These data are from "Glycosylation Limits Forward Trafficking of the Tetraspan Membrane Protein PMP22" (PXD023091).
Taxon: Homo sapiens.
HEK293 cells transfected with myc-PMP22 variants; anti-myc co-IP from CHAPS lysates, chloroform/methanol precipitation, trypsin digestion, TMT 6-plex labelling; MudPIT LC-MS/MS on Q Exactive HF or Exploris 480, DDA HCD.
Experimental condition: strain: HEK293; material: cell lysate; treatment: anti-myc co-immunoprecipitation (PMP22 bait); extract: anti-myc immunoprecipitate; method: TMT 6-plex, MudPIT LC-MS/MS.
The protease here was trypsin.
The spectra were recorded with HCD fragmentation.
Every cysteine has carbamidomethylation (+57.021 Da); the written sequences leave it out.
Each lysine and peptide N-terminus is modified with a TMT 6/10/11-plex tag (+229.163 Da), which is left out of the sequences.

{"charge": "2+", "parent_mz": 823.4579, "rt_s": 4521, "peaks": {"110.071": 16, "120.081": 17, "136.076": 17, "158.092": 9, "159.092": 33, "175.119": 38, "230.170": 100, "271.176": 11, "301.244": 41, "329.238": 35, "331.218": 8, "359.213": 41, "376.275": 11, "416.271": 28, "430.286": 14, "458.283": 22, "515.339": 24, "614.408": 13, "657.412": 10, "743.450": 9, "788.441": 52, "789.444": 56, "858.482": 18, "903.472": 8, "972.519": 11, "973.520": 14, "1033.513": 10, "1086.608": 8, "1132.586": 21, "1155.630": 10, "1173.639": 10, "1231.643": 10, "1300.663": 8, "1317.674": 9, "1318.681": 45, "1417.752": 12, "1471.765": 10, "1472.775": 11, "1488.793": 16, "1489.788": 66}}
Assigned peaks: 175.119 y1+ | 788.441 y7+ | 903.472 y8+ | 1317.674 y12+ | 329.238 b1+ | 416.271 b2+ | 515.339 b3+ | 614.408 b4+ | 743.450 b5+ | 858.482 b6+ | 972.519 b8+ | 158.092 y1-NH3+ | 271.176 y2-NH3+ | 1300.663 y12-NH3+ | 301.244 a1+ | 159.092 imm W | 230.170 tag ion
Possible sequences: {"VSVVEDGGLSWLR": 0.99}
Modified residues: only the fixed ones | Molecular formula: C71[13C]4H121N18[15N]O22 | Calculated monoisotopic mass: 1644.9038 Da | Matched intensity: 50% | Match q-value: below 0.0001 | Protein's organism: Homo sapiens | Measured neutral mass: 1644.901 Da